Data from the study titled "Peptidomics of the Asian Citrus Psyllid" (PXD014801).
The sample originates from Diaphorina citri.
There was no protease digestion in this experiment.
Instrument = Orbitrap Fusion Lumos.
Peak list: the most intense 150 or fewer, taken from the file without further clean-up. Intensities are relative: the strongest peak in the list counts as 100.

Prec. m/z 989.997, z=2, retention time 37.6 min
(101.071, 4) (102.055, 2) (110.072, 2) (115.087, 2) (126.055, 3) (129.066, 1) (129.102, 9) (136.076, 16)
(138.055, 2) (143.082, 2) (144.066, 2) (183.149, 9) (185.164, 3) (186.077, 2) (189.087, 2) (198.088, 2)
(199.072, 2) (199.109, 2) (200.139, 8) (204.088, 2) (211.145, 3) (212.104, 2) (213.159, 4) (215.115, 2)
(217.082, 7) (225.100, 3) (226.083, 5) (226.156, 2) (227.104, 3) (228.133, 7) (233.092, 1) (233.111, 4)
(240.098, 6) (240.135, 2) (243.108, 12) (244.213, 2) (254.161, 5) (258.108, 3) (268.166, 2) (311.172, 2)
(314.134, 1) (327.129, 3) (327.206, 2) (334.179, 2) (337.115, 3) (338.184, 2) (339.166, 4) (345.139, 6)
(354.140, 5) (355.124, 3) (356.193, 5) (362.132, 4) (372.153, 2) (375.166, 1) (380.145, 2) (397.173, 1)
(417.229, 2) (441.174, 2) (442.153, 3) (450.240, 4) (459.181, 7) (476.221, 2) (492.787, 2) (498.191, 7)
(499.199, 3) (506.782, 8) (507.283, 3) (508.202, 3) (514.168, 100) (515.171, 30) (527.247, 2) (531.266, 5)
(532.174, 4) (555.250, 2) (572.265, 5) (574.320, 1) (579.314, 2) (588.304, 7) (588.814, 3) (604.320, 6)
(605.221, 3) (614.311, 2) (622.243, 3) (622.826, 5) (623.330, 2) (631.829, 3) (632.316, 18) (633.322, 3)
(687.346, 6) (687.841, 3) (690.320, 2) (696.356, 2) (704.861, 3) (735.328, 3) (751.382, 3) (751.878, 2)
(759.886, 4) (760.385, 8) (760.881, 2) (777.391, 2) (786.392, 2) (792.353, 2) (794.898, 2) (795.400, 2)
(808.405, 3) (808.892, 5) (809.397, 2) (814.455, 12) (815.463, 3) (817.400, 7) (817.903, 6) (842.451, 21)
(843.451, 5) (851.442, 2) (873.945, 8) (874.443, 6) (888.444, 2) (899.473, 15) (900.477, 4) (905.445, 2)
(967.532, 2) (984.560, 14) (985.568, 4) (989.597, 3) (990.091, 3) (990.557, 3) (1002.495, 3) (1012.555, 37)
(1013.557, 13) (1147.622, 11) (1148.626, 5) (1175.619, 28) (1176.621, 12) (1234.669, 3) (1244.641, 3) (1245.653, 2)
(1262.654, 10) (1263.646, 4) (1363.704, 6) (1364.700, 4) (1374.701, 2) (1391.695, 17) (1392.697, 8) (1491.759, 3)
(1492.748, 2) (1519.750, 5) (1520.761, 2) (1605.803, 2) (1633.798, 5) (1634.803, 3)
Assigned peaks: [(233.111, "y2 +VD"), (588.304, "y5 +QNI"), (254.161, "b2 +RP"), (417.229, "b3 +Y"), (531.266, "b4 +N"), (632.316, "b5 +T"), (842.451, "b7 +PI"), (899.473, "b8 +G"), (450.240, "b8 2+"), (1012.555, "b9 +L"), (506.782, "b9 2+"), (1175.619, "b10 +Y"), (1262.654, "b11 +S"), (631.829, "b11 2+"), (1391.695, "b12 +E"), (696.356, "b12 2+"), (1519.750, "b13 +Q"), (760.385, "b13 2+"), (1633.798, "b14 +N"), (817.400, "b14 2+"), (873.945, "b15 2+ +I"), (614.311, "b5-H2O"), (579.314, "b10-H2O 2+"), (1244.641, "b11-H2O"), (622.826, "b11-H2O 2+"), (687.346, "b12-H2O 2+"), (751.382, "b13-H2O 2+"), (808.405, "b14-H2O 2+"), (808.892, "b14-NH3 2+"), (604.320, "a5"), (814.455, "a7"), (984.560, "a9"), (1147.622, "a10"), (1363.704, "a12"), (1491.759, "a13"), (1605.803, "a14"), (183.149, "int(PI-CO)"), (185.164, "int(IV-CO)"), (189.087, "int(SE-CO)"), (199.072, "int(SE-H2O)"), (199.109, "int(TP)"), (200.139, "int(NI-CO)"), (211.145, "int(PI)"), (213.159, "int(IV)"), (215.115, "int(QN-CO)"), (217.082, "int(SE)"), (228.133, "int(NI)"), (240.098, "int(EQ-H2O)"), (243.108, "int(QN)"), (258.108, "int(EQ)"), (268.166, "int(PIG)"), (327.129, "int(SEQ-H2O)"), (345.139, "int(SEQ)"), (354.140, "int(EQN-H2O)"), (356.193, "int(QNI)"), (362.132, "int(YSE-H2O)"), (372.153, "int(EQN)"), (375.166, "int(PYN)"), (380.145, "int(YSE)"), (459.181, "int(SEQN)"), (508.202, "int(YSEQ)"), (101.071, "Q immonium"), (102.055, "E immonium"), (136.076, "Y immonium"), (507.283, "b9 2+ 13C"), (623.330, "b11-H2O 2+ 13C"), (633.322, "b5 13C"), (687.841, "b12-H2O 2+ 13C"), (751.878, "b13-H2O 2+ 13C"), (760.881, "b13 2+ 13C"), (809.397, "b14-NH3 2+ 13C"), (815.463, "a7 13C"), (817.903, "b14 2+ 13C"), (843.451, "b7 13C"), (874.443, "b15 2+ 13C"), (900.477, "b8 13C"), (985.568, "a9 13C"), (1013.557, "b9 13C"), (1148.626, "a10 13C"), (1176.621, "b10 13C"), (1245.653, "b11-H2O 13C"), (1364.700, "a12 13C"), (1392.697, "b12 13C"), (1520.761, "b13 13C"), (1634.803, "b14 13C")]
Interpretation: RPYNTPIGLYSEQNIVD
Probability: 99%
Modifications: none
Molecular formula: C88H135N23O29
Calculated monoisotopic mass: 1977.9796 Da
Matched intensity: 64%
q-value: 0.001
Order taken from the database: R1-P2, P6-I7, V16-D17